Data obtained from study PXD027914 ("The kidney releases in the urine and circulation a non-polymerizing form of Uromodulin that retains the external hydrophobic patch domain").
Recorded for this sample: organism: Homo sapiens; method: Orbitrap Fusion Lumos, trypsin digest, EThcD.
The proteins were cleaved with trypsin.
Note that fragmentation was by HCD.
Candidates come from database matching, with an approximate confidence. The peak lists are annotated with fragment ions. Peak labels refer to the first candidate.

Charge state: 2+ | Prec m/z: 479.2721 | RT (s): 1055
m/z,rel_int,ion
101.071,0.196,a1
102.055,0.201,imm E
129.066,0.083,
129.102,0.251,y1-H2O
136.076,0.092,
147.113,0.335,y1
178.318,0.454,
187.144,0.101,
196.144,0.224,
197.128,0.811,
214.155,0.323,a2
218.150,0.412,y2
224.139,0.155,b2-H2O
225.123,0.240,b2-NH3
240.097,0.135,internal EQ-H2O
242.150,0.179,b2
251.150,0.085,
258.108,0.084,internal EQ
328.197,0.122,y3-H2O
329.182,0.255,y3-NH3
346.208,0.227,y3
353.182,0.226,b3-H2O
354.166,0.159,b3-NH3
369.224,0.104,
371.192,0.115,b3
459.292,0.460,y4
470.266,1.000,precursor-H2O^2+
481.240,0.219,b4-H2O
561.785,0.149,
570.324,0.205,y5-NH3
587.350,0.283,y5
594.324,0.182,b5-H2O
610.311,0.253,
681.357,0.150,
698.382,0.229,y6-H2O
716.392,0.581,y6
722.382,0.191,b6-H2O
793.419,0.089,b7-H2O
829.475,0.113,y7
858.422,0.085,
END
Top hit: QLEQLQAK (99%)
Mods: none | Theoretical neutral mass: 956.5291 Da | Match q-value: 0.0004 | Order not shown by the fragments: none